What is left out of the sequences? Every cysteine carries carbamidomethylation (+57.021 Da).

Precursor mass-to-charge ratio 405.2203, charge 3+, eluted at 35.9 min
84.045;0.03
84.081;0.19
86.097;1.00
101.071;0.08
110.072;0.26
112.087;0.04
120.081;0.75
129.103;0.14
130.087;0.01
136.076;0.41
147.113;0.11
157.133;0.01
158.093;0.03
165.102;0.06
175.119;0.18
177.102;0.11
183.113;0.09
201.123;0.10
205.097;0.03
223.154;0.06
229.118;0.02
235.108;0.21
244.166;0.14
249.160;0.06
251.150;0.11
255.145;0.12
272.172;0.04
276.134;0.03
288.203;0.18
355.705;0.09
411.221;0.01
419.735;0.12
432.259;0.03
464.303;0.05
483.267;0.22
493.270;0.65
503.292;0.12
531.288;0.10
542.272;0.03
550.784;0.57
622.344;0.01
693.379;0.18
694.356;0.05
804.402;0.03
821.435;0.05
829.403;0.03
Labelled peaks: immonium Q-NH3 = 84.045, immonium L/I = 86.097, immonium Q = 101.071, immonium R-NH3 = 112.087, immonium F = 120.081, y(1)-NH3 = 158.093, y(1) = 175.119, a(2) = 201.123, b(2) = 229.118, y(2)-NH3 = 255.145, y(2) = 272.172, int FQ = 276.134, y(6)++ = 355.705, y(7)-NH3++ = 411.221, y(7)++ = 419.735, y(4) = 483.267, y(8)++ = 493.270, y(9)-NH3++ = 542.272, y(9)++ = 550.784, y(5)-NH3 = 622.344, y(6)-NH3 = 693.379, y(7)-NH3 = 821.435
Candidates, best first:
#1 LDFQARPNPR, probability 0.99
Modified residues: none | Monoisotopic mass: 1212.6364 Da | Precursor error: +2.2 ppm | Intensity explained: 63% | Bonds covered: 7 of 9 | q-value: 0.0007 | Neutral mass: 1212.639 Da

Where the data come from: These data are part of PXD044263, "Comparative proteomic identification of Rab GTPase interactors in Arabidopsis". The sample was prepared from Arabidopsis thaliana. Recorded for this sample: strain: Col-0; material: roots; treatment: naphthyl acetic acid; dose: 5 µM; time: 3 days after treatment (17 days growth); medium: 0.3x Murashige and Skoog, 1% sucrose, liquid; extract: anti-GFP co-immunoprecipitation of crosslinked microsomes. Proteins were digested with trypsin. Acquisition instrument: Q Exactive.